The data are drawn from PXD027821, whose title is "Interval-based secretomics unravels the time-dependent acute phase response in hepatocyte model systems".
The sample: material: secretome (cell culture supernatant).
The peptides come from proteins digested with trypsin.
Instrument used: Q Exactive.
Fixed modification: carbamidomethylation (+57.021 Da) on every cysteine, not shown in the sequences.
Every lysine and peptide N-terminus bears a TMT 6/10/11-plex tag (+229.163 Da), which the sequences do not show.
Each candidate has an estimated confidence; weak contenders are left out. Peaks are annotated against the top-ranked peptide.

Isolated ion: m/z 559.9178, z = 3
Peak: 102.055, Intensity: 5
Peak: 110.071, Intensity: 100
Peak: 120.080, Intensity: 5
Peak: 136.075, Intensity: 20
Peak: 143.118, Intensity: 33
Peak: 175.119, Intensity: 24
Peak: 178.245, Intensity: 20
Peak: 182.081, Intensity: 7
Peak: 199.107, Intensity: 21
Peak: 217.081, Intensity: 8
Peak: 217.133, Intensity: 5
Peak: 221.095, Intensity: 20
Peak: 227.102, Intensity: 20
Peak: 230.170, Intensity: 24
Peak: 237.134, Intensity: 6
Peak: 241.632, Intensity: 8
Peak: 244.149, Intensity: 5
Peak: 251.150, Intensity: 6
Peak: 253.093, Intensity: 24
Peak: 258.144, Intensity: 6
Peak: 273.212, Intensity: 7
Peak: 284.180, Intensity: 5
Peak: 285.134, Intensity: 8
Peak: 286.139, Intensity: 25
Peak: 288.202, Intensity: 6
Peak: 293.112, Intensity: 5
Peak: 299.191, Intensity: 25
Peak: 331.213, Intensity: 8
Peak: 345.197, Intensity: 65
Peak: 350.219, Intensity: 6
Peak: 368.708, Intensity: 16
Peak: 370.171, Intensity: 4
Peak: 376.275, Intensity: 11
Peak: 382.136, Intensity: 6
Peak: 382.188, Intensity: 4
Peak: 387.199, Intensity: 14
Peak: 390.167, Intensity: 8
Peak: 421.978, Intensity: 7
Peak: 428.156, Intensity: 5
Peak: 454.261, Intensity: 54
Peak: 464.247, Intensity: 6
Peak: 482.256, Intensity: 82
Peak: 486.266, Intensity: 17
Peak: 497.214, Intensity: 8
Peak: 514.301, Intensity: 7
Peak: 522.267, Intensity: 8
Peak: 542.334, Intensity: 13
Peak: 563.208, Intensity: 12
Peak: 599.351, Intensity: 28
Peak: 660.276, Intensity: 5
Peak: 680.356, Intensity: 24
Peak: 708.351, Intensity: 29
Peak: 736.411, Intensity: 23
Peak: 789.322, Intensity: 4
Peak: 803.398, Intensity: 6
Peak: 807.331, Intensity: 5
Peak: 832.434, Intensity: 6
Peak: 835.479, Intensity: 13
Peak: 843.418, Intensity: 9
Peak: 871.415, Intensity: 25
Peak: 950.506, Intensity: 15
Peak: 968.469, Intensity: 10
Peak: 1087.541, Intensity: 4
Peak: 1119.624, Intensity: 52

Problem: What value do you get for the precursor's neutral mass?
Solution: Neutral mass = 3 × (m/z − 1.00728) = 1676.732 Da.

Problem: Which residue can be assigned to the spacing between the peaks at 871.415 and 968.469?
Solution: The interval measures 97.054 and matches proline (P), residue mass 97.053.

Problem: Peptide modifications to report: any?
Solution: No, none.

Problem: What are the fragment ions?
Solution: 102.06: immonium E, 110.07: immonium H, 120.08: immonium F, 136.08: immonium Y, 182.08: y1, 199.11: int. PE-CO, 227.10: int. PE, 230.17: cleaved tag, 241.63: b2++, 253.09: int. HD, 285.13: int. FH, 293.11: y2-H2O, 345.20: b1, 382.14: int. HDE, 382.19: int. PFH, 390.17: int. PEY, 454.26: a2, 464.25: b2-H2O, 482.26: b2, 497.21: int. PFHD, 563.21: y4, 680.36: a4, 708.35: b4, 789.32: y6-H2O, 807.33: y6, 843.42: a5, 871.42: b5, 968.47: b6

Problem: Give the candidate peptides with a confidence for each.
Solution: DHPEYPFHDEY - high, 99%

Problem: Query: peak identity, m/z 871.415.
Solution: The ion b5 accounts for m/z 871.415: the first 5 residues (DHPEY), charge 1+.